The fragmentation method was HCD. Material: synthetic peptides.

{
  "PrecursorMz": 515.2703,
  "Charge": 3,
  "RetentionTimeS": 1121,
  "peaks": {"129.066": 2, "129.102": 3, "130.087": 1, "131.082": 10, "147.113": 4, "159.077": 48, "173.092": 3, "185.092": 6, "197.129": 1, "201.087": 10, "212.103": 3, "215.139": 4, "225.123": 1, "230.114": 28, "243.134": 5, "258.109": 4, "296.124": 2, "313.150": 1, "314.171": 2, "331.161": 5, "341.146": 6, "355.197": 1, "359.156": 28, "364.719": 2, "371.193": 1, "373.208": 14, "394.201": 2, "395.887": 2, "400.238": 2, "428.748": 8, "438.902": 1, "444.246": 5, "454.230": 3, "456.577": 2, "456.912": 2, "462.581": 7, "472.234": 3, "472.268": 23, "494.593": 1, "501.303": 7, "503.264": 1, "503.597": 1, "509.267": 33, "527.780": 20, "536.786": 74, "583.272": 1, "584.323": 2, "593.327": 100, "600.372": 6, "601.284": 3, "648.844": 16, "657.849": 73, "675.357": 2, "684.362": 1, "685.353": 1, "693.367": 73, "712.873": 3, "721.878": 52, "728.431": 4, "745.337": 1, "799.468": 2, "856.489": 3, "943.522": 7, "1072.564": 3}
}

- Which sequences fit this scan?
  TGAEIESGAQVKPEK
ID confidence: 99%

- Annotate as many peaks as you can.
  129.066 -> GA internal, 129.102 -> y1-H2O+, 130.087 -> y1-NH3+, 131.082 -> a2+, 147.113 -> y1+, 159.077 -> b2+, 173.092 -> AE-CO internal, 201.087 -> AE internal, 212.103 -> b3-H2O+, 215.139 -> EI-CO internal, 225.123 -> EI-H2O internal, 230.114 -> b3+, 243.134 -> EI internal, 258.109 -> GAE internal, 314.171 -> AEI internal, 331.161 -> a4+, 341.146 -> b4-H2O+, 355.197 -> y3-H2O+, 359.156 -> b4+, 364.719 -> y6++, 371.193 -> GAEI internal, 373.208 -> y3+, 400.238 -> y7++, 428.748 -> y8++, 438.902 -> y12+++, 454.230 -> b5-H2O+, 462.581 -> y13+++, 472.268 -> y9++, 501.303 -> y4+, 509.267 -> precursor-H2O+++, 527.780 -> y10-H2O++, 536.786 -> y10++, 583.272 -> b6-H2O+, 584.323 -> y11-H2O++, 593.327 -> y11++, 600.372 -> y5+, 601.284 -> b6+, 648.844 -> y12-H2O++, 657.849 -> y12++, 684.362 -> y13-H2O++, 693.367 -> y13++, 712.873 -> y14-H2O++, 721.878 -> y14++, 728.431 -> y6+, 745.337 -> b8+, 799.468 -> y7+, 856.489 -> y8+, 943.522 -> y9+, 1072.564 -> y10+